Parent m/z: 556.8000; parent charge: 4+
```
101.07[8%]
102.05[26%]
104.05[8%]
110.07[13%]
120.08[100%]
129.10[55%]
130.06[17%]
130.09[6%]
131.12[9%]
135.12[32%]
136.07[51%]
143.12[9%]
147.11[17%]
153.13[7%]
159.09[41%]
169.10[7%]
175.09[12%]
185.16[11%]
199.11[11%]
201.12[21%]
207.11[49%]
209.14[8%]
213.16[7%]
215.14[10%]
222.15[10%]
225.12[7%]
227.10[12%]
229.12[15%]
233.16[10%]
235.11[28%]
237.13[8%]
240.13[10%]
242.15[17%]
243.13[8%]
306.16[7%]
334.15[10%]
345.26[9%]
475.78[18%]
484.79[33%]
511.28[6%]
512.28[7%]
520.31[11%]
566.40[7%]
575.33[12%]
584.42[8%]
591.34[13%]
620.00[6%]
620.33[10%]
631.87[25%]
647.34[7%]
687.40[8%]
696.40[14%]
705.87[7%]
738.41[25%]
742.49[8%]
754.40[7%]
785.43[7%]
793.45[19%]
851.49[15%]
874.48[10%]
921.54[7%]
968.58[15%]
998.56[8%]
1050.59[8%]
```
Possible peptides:
* AYIQENLELVEKGFSNLKK as its M+1 isotope	possible
* AYIQ[Deamidated]ENLELVEKGFSNLKK	unlikely
* AYIQEN[Deamidated]LELVEKGFSNLKK	unlikely
Protein: C-1-tetrahydrofolate synthase, cytoplasmic (MTHFD1, P11586)
Residues: 722-740
Organism: Homo sapiens
Observed mass: 2223.171 Da (M+1 peak)
Assignments (best match): 147.11 (y1+), 793.45 (y7+), 1050.59 (y9+), 575.33 (y10++), 631.87 (y11++), 696.40 (y12++), 874.48 (y15++), 235.11 (b2+), 129.10 (y1-H2O+), 130.09 (y1-NH3+), 687.40 (y12-H2O++), 207.11 (a2+), 101.07 (Q immonium), 102.05 (E immonium), 120.08 (F immonium), 136.07 (Y immonium)

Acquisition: Biological source: Homo sapiens. The digest was prepared with trypsin. Ions fragmented via HCD.